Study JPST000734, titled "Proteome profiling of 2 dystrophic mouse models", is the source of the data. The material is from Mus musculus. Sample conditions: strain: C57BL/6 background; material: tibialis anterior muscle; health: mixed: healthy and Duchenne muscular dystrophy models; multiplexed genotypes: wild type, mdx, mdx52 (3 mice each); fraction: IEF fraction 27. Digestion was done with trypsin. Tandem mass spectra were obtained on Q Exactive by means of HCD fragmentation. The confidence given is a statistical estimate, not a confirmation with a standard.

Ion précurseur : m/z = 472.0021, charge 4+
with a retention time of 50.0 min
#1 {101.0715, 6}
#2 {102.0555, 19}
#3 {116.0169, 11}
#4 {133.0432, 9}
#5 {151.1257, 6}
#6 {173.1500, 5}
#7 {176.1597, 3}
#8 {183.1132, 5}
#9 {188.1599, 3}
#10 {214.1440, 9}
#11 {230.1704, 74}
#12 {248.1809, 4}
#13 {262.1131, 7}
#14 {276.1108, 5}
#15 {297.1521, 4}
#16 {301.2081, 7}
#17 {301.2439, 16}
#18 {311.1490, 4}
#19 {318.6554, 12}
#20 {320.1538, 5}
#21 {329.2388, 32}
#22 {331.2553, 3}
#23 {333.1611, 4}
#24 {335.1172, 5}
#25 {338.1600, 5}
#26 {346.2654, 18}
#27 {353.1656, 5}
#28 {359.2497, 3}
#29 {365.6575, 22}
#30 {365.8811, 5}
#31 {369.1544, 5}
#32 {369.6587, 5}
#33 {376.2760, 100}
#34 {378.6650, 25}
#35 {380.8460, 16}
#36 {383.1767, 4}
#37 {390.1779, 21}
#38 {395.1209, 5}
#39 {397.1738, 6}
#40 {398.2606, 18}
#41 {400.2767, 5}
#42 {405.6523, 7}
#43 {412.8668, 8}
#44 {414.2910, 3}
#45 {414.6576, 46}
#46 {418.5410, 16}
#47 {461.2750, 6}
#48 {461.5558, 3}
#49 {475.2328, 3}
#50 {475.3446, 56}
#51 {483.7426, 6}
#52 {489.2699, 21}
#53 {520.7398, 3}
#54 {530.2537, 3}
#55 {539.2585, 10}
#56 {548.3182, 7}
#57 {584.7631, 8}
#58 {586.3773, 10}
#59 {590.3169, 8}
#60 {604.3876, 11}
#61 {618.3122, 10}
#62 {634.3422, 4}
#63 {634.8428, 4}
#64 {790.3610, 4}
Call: no reliable match
Precursor neutral mass: 1883.979 Da